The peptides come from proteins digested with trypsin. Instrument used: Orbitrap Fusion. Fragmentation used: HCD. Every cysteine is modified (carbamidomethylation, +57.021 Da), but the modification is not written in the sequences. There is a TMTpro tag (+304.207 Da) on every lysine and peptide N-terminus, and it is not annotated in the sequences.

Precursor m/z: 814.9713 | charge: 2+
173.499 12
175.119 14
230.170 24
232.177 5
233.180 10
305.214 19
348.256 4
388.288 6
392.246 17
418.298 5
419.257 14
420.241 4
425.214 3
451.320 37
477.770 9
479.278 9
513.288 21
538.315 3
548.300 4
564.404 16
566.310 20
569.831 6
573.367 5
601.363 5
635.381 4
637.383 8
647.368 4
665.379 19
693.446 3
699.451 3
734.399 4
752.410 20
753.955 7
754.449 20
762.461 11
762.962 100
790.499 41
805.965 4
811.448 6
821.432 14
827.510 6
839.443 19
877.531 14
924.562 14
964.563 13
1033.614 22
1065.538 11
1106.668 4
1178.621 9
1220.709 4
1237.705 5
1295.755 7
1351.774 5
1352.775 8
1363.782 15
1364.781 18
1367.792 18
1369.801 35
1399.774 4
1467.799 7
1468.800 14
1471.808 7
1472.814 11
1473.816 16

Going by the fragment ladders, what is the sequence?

Precursor at m/z 814.9713 and 2+, hence neutral mass 1627.928 Da.

y ions read from the C-terminal end; the starting point is water plus a proton (19.018):
y1 451.320: +432.302 = K(+304.21)
y2 564.404: +113.084 = L/I
y3 693.446: +129.042 = E
y4 790.499: +97.053 = P
y5 877.531: +87.032 = S
y6 964.563: +87.032 = S
y ion 1237.705: +273.142 = a stretch that the mass alone does not identify
Intact peptide (MH+) less the final y ion: 391.23 = S with the terminal +304.21

The b ions, taken from the N-terminus, build up from a proton (1.007):
b1 392.246: +391.239 = S with the terminal +304.21
b2 479.278: +87.032 = S
b3 566.310: +87.032 = S
b4 665.379: +99.069 = V
b5 752.410: +87.031 = S
b6 839.443: +87.033 = S
b8 1065.538: +226.095 = possibly E + P
b9 1178.621: +113.083 = L/I
The last b ion falls 432.30 short of MH+ minus water, which corresponds to K(+304.21)

The assignment is SSSVSSPELK, and calculation gives its mass as 1627.928 Da. The steps do not tell L from I, so the letters chosen there are not shown by the ladders.

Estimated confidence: confident
Assigned peaks: 305.214 -> whole tag | 392.246 -> b(1) | 451.320 -> y(1) | 479.278 -> b(2) | 538.315 -> a(3) | 548.300 -> b(3)-H2O | 564.404 -> y(2) | 566.310 -> b(3) | 637.383 -> a(4) | 647.368 -> b(4)-H2O | 665.379 -> b(4) | 693.446 -> y(3) | 734.399 -> b(5)-H2O | 752.410 -> b(5) | 790.499 -> y(4) | 805.965 -> prec-H2O^2+ | 811.448 -> a(6) | 821.432 -> b(6)-H2O | 839.443 -> b(6) | 877.531 -> y(5) | 964.563 -> y(6) | 1065.538 -> b(8) | 1178.621 -> b(9) | 1237.705 -> y(9)